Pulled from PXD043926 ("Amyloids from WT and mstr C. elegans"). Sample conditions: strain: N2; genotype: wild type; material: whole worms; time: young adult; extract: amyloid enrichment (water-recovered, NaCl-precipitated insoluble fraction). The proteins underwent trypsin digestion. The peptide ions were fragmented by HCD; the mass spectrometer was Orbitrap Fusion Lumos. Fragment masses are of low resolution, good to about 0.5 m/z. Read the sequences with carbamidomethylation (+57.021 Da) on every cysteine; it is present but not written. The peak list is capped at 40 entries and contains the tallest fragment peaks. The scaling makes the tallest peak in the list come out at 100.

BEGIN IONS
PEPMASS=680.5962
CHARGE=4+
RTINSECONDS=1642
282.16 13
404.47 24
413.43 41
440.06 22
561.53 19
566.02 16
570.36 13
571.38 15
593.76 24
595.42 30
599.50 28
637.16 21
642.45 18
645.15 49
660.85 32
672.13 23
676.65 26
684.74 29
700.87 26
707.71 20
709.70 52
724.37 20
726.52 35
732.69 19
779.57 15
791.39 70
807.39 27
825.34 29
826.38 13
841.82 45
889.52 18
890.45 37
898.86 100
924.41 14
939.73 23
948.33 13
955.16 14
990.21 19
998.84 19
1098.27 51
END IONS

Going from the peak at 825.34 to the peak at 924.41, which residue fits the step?
The gap amounts to 99.07; the matching residue is valine (V) at residue mass 99.07.

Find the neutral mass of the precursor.
2718.356 Da = 4 × (m/z − 1.00728).

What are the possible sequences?
HMVNLETVNTYEGTHDVHALILGR
Assignment confidence: 99%

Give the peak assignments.
- 413.43: b7++
- 561.53: y15+++ or b10-H2O++
- 566.02: y10++
- 570.36: b10++
- 571.38: y5
- 595.42: b5
- 599.50: y16+++
- 642.45: y6
- 645.15: y12++
- 709.70: y13++
- 724.37: b6
- 779.57: y7
- 791.39: y14++
- 807.39: b7-H2O
- 825.34: b7
- 826.38: b7 iso1
- 841.82: y15++
- 889.52: y16-H2O++
- 898.86: y16++
- 924.41: b8
- 948.33: y17++
- 998.84: y18++

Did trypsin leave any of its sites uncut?
None were missed.